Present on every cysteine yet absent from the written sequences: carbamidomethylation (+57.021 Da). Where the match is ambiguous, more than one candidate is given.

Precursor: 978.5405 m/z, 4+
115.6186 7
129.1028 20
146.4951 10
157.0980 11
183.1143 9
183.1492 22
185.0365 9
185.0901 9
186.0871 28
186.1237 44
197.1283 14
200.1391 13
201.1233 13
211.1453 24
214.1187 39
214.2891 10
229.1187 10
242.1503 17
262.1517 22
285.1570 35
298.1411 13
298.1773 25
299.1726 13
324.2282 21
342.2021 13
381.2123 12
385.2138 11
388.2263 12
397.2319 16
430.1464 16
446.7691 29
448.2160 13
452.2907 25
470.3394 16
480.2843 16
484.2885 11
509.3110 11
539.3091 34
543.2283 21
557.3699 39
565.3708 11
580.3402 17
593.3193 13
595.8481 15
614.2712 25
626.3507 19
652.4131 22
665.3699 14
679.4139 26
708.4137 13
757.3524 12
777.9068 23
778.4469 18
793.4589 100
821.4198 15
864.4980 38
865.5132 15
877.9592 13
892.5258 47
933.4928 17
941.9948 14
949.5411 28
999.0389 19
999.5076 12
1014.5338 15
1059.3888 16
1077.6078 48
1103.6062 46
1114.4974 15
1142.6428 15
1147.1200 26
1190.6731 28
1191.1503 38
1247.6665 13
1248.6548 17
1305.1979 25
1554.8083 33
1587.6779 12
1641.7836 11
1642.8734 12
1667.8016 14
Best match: NVAKPSPVVGQLIDLSSPLIQLSPEADKENVDSPLLK
Conf.: confident, 99%
Theoretical neutral mass: 3910.1303 Da
Precursor mass error: +0.7 ppm
Share of listed intensity explained: 63%
Bonds covered: 18 of 36
Protein match: G2 and S phase-expressed protein 1 (GTSE1, Q9NYZ3)
Residues: 702-738
Peaks accounted for: {"y4": 470.3394, "y5": 557.3699, "y9": 1014.5338, "y10": 1142.6428, "y14": 1554.8083, "y14++": 777.9068, "y15++": 821.4198, "y16++": 877.9592, "y17++": 941.9948, "y20++": 1103.6062, "y21++": 1147.1200, "b2": 214.1187, "b3": 285.1570, "b6++": 299.1726, "b8": 793.4589, "b8++": 397.2319, "b9": 892.5258, "b9++": 446.7691, "b10": 949.5411, "b11": 1077.6078, "b11++": 539.3091, "b12++": 595.8481, "y1-H2O": 129.1028, "y17-NH3++": 933.4928, "b8-H2O++": 388.2263, "a2": 186.1237, "internal-VG": 157.0980, "internal-LS-H2O": 183.1143, "internal-PL-CO": 183.1492, "internal-GQ": 186.0871, "internal-PV": 197.1283, "internal-AK": 200.1391, "internal-LS": 201.1233, "internal-PL": 211.1453, "internal-ID": 229.1187, "internal-QL": 242.1503, "internal-PEA": 298.1411, "internal-SPL": 298.1773, "internal-PLI": 324.2282, "internal-LID": 342.2021, "internal-PSPV": 381.2123, "internal-PLIQ": 452.2907, "internal-PSPVV": 480.2843, "internal-PLIQL": 565.3708}

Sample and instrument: Sample origin: Homo sapiens. Experimental condition: strain: HCCLM3; material: cells; treatment: ionizing irradiation; extract: CRTC2 pull-down, tryptic digest. Digestion was done with trypsin. Fragmentation was carried out by HCD, with Orbitrap Eclipse as the instrument.